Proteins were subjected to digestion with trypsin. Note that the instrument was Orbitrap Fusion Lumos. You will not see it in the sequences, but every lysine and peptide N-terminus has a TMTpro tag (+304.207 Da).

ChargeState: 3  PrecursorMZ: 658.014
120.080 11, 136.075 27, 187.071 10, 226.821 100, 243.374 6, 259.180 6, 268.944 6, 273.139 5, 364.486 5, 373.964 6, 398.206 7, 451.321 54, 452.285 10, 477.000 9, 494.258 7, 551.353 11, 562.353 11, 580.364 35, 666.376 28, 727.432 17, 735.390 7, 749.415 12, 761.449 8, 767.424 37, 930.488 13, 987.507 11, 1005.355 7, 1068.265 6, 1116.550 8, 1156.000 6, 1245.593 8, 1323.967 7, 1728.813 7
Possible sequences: {"FVDTYGEEFEK": "99%"}
Calculated monoisotopic mass: 1971.0123 Da | Explained intensity: 60% | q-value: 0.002 | Measured neutral mass: 1971.020 Da | Peptide ends: one end was not made by the enzyme
Peak identities:
451.321  y(1)
580.364  y(2)
727.432  y(3)
452.285  b(1)
551.353  b(2)
666.376  b(3)
767.424  b(4)
930.488  b(5)
987.507  b(6)
1116.550  b(7)
1245.593  b(8)
562.353  y(2)-H2O
749.415  b(4)-H2O
187.071  GE internal
120.080  immonium F
136.075  immonium Y